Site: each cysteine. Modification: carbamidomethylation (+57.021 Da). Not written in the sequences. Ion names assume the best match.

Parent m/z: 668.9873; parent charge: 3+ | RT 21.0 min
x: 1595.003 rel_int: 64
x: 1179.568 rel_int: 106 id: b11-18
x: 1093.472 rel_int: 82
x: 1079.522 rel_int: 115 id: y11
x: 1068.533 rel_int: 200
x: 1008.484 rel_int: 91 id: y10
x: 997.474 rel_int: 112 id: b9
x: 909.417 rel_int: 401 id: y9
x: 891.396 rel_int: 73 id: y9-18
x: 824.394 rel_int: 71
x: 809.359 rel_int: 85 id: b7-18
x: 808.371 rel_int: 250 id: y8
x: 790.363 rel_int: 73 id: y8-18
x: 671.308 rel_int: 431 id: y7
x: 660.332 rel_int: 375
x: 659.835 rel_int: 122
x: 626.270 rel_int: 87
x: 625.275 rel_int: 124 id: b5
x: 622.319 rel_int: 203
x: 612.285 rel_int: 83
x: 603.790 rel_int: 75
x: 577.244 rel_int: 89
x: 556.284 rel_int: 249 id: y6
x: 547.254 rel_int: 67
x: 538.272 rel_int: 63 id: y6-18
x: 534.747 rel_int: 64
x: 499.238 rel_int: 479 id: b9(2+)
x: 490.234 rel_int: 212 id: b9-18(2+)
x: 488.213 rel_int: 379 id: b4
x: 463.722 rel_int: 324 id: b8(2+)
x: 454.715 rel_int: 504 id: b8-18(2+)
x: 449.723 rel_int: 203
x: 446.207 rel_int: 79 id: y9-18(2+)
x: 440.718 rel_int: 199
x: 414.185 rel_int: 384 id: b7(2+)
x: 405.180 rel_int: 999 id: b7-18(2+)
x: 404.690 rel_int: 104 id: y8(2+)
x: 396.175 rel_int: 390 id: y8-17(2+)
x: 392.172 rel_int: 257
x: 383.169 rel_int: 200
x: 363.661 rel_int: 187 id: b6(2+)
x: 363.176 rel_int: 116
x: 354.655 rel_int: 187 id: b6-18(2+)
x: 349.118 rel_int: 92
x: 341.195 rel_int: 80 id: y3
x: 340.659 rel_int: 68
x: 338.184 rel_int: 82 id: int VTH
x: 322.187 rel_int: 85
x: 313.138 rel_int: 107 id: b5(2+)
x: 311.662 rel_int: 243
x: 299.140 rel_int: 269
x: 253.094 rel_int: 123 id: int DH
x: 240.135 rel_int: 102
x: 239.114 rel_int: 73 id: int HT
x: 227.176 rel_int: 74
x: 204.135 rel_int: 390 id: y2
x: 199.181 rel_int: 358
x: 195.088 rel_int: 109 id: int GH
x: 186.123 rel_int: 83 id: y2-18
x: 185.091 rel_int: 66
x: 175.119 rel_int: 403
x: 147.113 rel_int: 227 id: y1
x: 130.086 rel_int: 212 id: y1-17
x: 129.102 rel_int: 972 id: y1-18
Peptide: DRTDHTTVAVTHDGTGHGK, probability 99%
Formula: C81H129N29O31
Precursor error: -0.4 ppm
Matched intensity: 67%
Backbone bonds with an ion: 13 of 18
Source protein: Inosine-5'-monophosphate dehydrogenase (guaB, Q73JB0)
Precursor neutral mass: 2003.940 Da
Order not shown by the fragments: D1-D4, G14-G16

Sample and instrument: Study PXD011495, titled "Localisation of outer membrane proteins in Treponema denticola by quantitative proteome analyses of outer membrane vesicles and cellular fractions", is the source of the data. The sample derives from Treponema denticola ATCC 35405. Sample details: strain: ATCC 35405. The proteins were cleaved with trypsin. Run on Q Exactive.